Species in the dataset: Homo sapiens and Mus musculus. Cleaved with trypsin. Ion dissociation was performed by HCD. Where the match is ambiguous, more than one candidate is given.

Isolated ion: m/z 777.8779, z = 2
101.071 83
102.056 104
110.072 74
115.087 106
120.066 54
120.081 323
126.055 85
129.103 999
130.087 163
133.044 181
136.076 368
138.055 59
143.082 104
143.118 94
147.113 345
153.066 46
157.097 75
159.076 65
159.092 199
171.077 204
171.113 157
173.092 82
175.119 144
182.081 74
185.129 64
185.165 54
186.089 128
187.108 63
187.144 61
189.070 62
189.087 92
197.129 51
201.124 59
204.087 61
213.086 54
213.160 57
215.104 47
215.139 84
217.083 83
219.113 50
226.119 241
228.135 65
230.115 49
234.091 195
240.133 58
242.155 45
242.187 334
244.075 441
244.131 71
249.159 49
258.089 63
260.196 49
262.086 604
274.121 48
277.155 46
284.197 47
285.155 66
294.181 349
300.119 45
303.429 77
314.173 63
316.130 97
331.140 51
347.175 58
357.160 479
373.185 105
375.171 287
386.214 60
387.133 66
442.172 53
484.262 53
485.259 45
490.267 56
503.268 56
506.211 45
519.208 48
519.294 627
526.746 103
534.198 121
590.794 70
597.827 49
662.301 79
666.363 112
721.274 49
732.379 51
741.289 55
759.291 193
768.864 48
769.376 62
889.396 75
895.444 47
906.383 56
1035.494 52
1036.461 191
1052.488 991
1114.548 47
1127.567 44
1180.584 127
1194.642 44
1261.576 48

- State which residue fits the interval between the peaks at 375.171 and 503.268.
  Delta = 128.097; match: lysine (K) (residue mass 128.095).

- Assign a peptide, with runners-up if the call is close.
  C[Carbamidomethyl]TLKPC[Carbamidomethyl]EFPQFK
Probability: 99%

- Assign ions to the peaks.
  101.071 -> imm(Q) | 102.056 -> imm(E) | 120.081 -> imm(F) | 129.103 -> y1-H2O | 130.087 -> y1-NH3 | 133.044 -> a1 | 147.113 -> y1 | 187.144 -> internal-TL-CO | 197.129 -> internal-TL-H2O | 215.139 -> internal-TL | 226.119 -> internal-PQ | 234.091 -> a2 | 242.187 -> internal-LK | 244.075 -> b2-H2O | 258.089 -> internal-PC[Carbamidomethyl] | 262.086 -> b2 | 277.155 -> y2-NH3 | 294.181 -> y2 | 347.175 -> a3 | 357.160 -> b3-H2O | 373.185 -> internal-FPQ | 375.171 -> b3 | 387.133 -> internal-PC[Carbamidomethyl]E | 485.259 -> b4-H2O | 503.268 -> b4 | 519.294 -> y4 | 526.746 -> y8++ | 590.794 -> y9++ | 666.363 -> y5 | 768.864 -> parent-H2O++ | 889.396 -> b7 | 1036.461 -> b8 | 1052.488 -> y8 | 1180.584 -> y9 | 1261.576 -> b10

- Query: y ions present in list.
  y1, y2, y4, y5, y8 and y9.

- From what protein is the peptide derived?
  Complement factor H (Cfh, P06909, Mus musculus), residues 320 to 331; the same sequence is also encoded elsewhere (other genes: 1).